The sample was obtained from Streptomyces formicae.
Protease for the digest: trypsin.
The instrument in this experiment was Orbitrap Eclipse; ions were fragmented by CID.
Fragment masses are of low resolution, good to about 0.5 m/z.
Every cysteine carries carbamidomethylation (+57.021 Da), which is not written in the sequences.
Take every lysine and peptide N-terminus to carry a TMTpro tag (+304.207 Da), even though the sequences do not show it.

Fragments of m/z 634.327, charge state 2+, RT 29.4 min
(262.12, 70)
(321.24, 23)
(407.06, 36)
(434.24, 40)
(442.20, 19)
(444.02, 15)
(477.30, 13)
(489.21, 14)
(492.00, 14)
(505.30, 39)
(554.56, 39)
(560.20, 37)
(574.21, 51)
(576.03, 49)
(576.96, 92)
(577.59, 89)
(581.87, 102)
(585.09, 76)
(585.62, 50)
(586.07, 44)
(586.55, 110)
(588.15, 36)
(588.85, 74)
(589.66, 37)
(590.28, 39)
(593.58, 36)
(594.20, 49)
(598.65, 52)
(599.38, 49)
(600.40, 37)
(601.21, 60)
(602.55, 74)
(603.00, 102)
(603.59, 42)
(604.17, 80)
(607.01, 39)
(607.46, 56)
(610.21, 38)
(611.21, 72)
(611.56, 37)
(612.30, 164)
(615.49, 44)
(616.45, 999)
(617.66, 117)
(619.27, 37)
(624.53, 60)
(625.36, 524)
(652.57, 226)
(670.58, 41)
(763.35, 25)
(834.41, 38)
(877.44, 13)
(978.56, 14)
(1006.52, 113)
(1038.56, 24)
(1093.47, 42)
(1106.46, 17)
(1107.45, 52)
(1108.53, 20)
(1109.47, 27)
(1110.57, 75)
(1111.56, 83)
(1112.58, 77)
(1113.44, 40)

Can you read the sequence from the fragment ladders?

A precursor at m/z 634.327 with charge 2+ means a neutral mass of 1266.639 Da.

y series, C-terminal end first, starting from the mass of water plus a proton (19.018):
y2 262.12: +243.10 = possibly D + Q, or E + N, or G + W, or R + S (order not shown)
y? 763.35: +501.23 = a stretch of undetermined residues
y? 834.41: +71.06 = A
Gap between the last y ion and the whole peptide (MH+): 433.24 = E with the terminal +304.21

For the b series, read from the N-terminus and start from a proton (1.007):
b1 434.24: +433.23 = E with the terminal +304.21
b2 505.30: +71.06 = A
b3 602.55: +97.25 = P
b? 877.44: +274.89 = possibly C(+57.02) + D, or F + Q, or M(+15.99) + Q (order not shown)
b? 1006.52: +129.08 = E
b? 1093.47: +86.95 = S
The last b ion falls 156.17 short of MH+ minus water, which corresponds to R

Combined: EAP[gap 274.89]ESR. These steps give only the mass of each gap.

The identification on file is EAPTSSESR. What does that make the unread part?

Gap 274.89 -> TSS (275.112)
Total: 1266.638 Da calculated, 1266.639 Da from the precursor.

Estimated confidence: 98%
Fragment matches: 262.12: y2, 763.35: y7, 834.41: y8, 434.24: b1, 505.30: b2, 602.55: b3, 877.44: b6, 1006.52: b7, 1093.47: b8, 477.30: a2, 625.36: prec-H2O 2+